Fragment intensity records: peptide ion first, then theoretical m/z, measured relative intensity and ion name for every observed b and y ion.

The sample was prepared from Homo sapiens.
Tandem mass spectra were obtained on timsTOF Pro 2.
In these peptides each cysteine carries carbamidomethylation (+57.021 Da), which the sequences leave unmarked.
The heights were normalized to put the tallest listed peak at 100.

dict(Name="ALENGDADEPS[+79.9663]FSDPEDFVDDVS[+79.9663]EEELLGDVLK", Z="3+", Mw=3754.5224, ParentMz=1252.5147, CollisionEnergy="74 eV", moz=np.array([260.197, 314.171, 359.265, 428.214, 474.292, 531.314, 600.262, 644.398, 671.299, 757.482, 786.326, 886.524, 915.369, 943.937, 1012.422, 1015.567, 1114.498, 1144.610, 1311.608, 1372.561, 1410.676, 1421.088, 1525.703, 1528.547, 1640.730, 1739.799, 1886.867]), h=np.array([84, 30, 45, 45, 7, 58, 46, 100, 39, 73, 42, 42, 27, 39, 23, 14, 30, 39, 20, 33, 30, 47, 34, 35, 14, 17, 15]), ion=["y2", "b3", "y3", "b4", "y4", "y5", "b6", "y6", "b7", "y7", "b8", "y8", "b9", "y16^2", "b10", "y9", "y19^2", "y10", "y11", "y23^2", "y12", "y24^2", "y13", "b14", "y14", "y15", "y16"])

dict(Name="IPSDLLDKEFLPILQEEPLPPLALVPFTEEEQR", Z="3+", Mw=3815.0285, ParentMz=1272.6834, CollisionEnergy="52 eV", moz=np.array([175.119, 211.144, 298.176, 413.203, 526.287, 561.263, 639.371, 684.874, 690.305, 741.416, 754.398, 791.353, 813.430, 882.493, 938.421, 1011.536, 1035.474, 1134.543, 1158.604, 1247.627, 1271.688, 1318.664, 1341.754, 1368.741, 1431.748, 1481.825, 1528.801, 1625.853, 1722.968, 1738.937, 1835.990, 1851.979, 1852.010, 1965.033, 1981.053]), h=np.array([51, 72, 35, 50, 20, 100, 37, 37, 48, 45, 24, 25, 78, 20, 53, 28, 57, 19, 28, 19, 41, 30, 37, 16, 36, 8, 15, 24, 45, 10, 9, 11, 24, 11, 52]), ion=["y1", "b2", "b3", "b4", "b5", "y4", "b6", "b12^2", "y5", "b13^2", "b7", "y6", "y14^2", "b8", "y7", "b9", "y8", "y9", "b10", "y10", "b11", "y11", "b24^2", "b12", "y12", "b13", "y13", "y14", "b15", "y15", "y16", "y32^2", "b16", "y17", "b17"])

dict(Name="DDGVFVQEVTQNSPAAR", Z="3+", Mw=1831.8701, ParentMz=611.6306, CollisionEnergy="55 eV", moz=np.array([231.061, 288.083, 317.193, 387.151, 414.246, 501.278, 534.219, 615.321, 633.288, 743.379, 761.346, 844.427, 943.496, 1072.538]), h=np.array([73, 86, 62, 52, 58, 79, 87, 100, 56, 84, 27, 58, 33, 49]), ion=["b2", "b3", "y3", "b4", "y4", "y5", "b5", "y6", "b6", "y7", "b7", "y8", "y9", "y10"])

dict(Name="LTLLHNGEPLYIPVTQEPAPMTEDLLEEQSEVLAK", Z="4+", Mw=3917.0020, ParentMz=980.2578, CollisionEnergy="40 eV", moz=np.array([147.113, 439.740, 488.267, 544.809, 559.345, 646.377, 878.473, 1088.610, 1145.605, 1251.673, 1258.689, 1364.757, 1831.899]), h=np.array([100, 36, 29, 36, 30, 40, 26, 13, 33, 25, 40, 22, 6]), ion=["y1", "b8^2", "b9^2", "b10^2", "y5", "y6", "b8", "b10", "y10", "b11", "y11", "b12", "y16"])